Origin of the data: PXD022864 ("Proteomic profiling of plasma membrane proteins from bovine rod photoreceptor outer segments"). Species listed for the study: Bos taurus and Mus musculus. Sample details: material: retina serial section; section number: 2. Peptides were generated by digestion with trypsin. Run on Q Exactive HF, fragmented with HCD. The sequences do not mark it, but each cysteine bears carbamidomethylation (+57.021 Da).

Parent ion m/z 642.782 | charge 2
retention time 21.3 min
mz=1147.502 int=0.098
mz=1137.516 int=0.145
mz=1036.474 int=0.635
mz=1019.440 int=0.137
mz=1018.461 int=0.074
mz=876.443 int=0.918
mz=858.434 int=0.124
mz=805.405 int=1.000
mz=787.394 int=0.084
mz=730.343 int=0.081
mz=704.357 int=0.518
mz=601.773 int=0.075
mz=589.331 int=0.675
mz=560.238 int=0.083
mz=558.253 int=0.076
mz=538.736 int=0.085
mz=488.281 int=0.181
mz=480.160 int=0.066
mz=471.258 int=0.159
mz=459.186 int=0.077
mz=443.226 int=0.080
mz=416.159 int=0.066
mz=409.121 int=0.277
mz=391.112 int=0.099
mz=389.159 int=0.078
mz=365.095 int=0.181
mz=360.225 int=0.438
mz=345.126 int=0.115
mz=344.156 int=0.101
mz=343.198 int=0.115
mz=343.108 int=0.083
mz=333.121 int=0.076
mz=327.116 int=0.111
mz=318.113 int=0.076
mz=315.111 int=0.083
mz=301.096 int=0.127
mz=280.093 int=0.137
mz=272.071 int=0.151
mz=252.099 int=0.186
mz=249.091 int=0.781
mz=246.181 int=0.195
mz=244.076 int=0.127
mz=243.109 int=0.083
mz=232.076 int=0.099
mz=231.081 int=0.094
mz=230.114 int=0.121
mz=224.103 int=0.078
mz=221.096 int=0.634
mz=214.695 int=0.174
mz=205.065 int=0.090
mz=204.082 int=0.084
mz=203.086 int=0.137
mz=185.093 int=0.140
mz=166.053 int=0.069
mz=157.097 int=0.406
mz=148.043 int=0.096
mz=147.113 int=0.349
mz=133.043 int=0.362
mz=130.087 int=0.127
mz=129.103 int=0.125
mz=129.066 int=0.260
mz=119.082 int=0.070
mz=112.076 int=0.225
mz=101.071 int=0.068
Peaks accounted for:
147.113	y1
246.181	y2
360.225	y3
488.281	y4
589.331	y5
704.357	y6
805.405	y7
876.443	y8
1036.474	y9
1137.516	y10
249.091	b2
409.121	b3
480.160	b4
129.103	y1-H2O
130.087	y1-NH3
343.198	y3-NH3
471.258	y4-NH3
787.394	y7-H2O
858.434	y8-H2O
1018.461	y9-H2O
1019.440	y9-NH3
185.093	b2-CH4SO
231.081	b2-H2O
391.112	b3-H2O
416.159	b4-CH4SO
221.096	a2
204.082	internal CA-CO
230.114	internal TQ
232.076	internal CA
243.109	internal QN
315.111	internal TCA-H2O
333.121	internal TCA
344.156	internal TQN
443.226	internal TQNV
459.186	internal DTQN
101.071	immonium Q
133.043	immonium C(cam)
Likeliest peptide: M(ox)TCATDTQNVK
Certainty: 99%
Modifications: oxidation on M1
Calculated mass: 1283.5486 Da
Matched intensity: 73%
Bonds covered: 10 of 10
Stretches of unproven order: none